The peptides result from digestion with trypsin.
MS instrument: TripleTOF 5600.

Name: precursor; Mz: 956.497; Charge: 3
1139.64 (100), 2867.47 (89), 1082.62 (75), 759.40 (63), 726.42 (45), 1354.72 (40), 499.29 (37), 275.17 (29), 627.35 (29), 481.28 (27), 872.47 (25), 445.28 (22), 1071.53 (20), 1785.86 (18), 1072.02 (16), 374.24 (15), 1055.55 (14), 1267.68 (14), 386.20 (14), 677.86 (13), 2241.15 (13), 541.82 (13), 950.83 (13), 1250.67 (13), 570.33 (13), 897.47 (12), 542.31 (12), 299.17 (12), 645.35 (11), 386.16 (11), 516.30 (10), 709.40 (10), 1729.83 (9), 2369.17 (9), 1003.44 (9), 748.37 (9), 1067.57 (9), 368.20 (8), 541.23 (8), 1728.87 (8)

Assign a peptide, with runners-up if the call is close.
AVQSLQVGNGLEESTSQGPLINEAAVQK (prob. 99%)

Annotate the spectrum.
y2 275.17, b3 299.17, b4-H2O 368.20, y3 374.24, b4 386.20, y4 445.28, b5-H2O 481.28, b5 499.29, y10++ 541.82, y11++ 570.33, b6 627.35, y6 645.35, y13++ 677.86, b7-NH3 709.40, b7 726.42, y7 759.40, y8 872.47, b9 897.47, precursor-NH3+++ 950.83, b11 1067.57, y21++ 1071.53, y10 1082.62, y11 1139.64, y12-NH3 1250.67, y12 1267.68, y13 1354.72, b17 1728.87, b18 1785.86, y22 2241.15, y23 2369.17, precursor 2867.47

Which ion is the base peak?
The m/z 1139.64 peak is y11, meaning the last 11 residues (GPLINEAAVQK), charge 1+.

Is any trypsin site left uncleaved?
Zero missed sites.